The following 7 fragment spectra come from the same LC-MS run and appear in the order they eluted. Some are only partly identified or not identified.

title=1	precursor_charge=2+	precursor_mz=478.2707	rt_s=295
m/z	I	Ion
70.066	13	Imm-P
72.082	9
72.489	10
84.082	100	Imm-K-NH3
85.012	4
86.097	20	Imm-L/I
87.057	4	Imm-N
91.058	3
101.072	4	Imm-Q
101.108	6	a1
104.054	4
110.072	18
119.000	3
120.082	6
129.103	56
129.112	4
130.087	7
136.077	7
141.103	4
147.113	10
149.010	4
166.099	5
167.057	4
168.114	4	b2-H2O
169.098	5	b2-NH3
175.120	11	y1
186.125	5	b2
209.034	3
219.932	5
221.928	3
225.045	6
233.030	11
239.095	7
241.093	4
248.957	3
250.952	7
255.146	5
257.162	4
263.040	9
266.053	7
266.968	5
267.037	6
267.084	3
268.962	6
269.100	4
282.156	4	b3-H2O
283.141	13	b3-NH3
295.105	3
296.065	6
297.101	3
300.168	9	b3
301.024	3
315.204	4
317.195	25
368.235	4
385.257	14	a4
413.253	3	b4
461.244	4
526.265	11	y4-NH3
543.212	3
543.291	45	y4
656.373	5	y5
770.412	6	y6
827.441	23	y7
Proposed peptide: KGNIPE[Methyl]QR - 0.50 or KGNIPEQR[Methyl] - 0.25

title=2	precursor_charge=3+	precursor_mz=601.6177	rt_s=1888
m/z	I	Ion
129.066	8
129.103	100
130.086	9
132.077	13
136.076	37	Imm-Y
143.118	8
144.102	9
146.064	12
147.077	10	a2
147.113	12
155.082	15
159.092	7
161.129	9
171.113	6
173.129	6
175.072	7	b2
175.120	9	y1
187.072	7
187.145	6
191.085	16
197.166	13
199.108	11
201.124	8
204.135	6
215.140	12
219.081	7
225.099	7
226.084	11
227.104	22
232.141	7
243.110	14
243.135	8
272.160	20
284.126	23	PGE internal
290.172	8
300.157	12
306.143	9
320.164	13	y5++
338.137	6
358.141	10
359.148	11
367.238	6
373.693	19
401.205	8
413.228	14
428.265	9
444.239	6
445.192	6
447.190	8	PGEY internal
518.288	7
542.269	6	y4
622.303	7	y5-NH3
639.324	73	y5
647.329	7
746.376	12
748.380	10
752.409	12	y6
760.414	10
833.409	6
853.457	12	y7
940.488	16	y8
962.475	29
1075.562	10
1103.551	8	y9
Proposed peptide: SSNQPGEYSTLPE[Methyl]HSR - 0.40 or SSNQPGEYSTLPEHSR[Methyl] - 0.30

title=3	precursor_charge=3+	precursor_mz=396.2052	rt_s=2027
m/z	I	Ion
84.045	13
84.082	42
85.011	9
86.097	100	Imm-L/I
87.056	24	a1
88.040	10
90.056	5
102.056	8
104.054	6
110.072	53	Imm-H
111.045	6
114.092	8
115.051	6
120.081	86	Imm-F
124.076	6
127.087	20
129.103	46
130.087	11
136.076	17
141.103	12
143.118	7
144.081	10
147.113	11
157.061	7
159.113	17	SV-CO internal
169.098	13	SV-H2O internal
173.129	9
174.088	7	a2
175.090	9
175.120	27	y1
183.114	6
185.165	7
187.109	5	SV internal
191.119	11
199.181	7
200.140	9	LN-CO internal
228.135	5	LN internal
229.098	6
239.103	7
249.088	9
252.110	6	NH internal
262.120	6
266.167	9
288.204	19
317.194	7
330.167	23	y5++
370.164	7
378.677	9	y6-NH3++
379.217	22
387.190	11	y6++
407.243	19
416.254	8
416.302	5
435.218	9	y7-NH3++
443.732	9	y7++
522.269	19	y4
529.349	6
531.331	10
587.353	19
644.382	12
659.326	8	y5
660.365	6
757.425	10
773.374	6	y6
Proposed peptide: NSVLNHD[Methyl]FAR - 0.30 or NSVLNHDFAR[Methyl] - 0.10

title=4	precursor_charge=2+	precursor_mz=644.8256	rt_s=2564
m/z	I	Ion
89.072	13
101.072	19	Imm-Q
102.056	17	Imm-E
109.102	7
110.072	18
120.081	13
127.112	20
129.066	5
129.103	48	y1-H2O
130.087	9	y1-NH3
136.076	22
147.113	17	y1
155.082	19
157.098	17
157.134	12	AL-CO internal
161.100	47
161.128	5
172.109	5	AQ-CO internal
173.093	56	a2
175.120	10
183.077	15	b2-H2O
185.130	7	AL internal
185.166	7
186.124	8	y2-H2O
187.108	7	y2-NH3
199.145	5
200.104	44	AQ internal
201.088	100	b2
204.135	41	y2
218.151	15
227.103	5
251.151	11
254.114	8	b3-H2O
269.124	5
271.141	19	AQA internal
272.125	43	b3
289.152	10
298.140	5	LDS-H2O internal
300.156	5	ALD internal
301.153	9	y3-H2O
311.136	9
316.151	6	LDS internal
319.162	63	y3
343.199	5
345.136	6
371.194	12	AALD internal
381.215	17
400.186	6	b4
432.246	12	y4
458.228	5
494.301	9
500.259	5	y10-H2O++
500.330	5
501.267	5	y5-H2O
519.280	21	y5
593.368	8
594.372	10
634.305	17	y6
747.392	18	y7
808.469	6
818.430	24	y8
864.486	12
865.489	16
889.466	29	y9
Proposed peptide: AEAQAALDSLN[Deamidated]GK - 0.99
Calculated mass: 1287.6307 Da; Mass error: +4.6 ppm; Matched intensity: 66%; Protein match: RNA binding protein (rdb1, Q1PYP7); Species: Kuenenia stuttgartiensis

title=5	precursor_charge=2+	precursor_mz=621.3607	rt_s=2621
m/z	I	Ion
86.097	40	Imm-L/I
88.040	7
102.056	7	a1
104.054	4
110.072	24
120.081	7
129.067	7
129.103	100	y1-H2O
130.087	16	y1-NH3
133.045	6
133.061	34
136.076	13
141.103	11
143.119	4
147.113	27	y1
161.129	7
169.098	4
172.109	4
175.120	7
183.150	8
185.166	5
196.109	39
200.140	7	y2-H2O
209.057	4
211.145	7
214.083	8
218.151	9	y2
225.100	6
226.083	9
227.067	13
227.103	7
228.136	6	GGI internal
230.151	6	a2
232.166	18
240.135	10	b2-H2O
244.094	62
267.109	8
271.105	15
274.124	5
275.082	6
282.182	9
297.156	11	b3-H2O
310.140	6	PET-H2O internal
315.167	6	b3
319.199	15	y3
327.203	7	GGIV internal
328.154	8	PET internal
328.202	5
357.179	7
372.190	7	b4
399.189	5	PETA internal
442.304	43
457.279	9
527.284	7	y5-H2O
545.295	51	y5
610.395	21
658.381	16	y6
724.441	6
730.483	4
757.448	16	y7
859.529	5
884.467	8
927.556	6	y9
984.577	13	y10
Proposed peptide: [Formyl]-TKGGIVLPETAK - 0.85
Calculated mass: 1240.7027 Da; Mass error: +3.3 ppm; Matched intensity: 46%; Protein match: Co-chaperonin GroES (groES, Q1PY42); Species: Kuenenia stuttgartiensis

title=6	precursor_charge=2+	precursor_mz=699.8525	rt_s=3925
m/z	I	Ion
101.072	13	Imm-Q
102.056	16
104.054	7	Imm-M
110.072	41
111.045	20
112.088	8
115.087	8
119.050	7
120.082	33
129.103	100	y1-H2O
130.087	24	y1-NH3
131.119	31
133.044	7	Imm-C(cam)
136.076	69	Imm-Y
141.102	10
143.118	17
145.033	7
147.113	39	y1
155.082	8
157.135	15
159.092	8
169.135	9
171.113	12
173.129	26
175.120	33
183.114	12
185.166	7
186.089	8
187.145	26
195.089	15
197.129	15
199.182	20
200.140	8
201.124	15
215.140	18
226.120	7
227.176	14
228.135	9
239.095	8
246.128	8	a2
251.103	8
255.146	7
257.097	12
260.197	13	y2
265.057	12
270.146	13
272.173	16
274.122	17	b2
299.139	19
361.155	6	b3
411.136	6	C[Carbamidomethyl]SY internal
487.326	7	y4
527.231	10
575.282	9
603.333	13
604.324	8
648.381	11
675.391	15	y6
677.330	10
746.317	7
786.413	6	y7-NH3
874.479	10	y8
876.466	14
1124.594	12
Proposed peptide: IC[Carbamidomethyl]SYAQGMNLLK via the M+1 peak - 0.99
Calculated mass: 1396.6843 Da; Matched intensity: 34%; Protein match: 6-phosphogluconate dehydrogenase, decarboxylating (gnd, Q1PUZ1); Species: Kuenenia stuttgartiensis

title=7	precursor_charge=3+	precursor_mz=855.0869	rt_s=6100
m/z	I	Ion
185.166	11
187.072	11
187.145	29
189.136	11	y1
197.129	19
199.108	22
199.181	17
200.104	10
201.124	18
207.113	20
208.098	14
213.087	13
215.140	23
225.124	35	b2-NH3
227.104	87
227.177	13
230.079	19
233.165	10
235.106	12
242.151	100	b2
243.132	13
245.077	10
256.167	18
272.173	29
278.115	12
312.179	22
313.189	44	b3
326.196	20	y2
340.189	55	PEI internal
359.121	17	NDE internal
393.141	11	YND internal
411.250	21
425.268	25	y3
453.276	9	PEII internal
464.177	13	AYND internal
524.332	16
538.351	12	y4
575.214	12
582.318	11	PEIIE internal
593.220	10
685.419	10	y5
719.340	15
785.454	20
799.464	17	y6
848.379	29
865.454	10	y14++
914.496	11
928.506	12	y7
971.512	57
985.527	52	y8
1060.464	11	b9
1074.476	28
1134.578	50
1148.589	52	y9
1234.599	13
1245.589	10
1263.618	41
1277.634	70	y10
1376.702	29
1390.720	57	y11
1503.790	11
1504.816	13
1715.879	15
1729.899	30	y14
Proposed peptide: LQAYNDEPEIIEYGENFIVHR[Methyl] - 0.90
Calculated mass: 2562.2391 Da; Mass error: -0.1 ppm; Matched intensity: 45%

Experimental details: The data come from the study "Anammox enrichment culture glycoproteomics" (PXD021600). Organisms in this study: Candidatus Kuenenia stuttgartensis and Candidatus Brocadia sapporoensis. Sample details: material: enrichment culture biomass. Peptides were generated by digestion with trypsin. Spectra were recorded on Q Exactive using HCD fragmentation.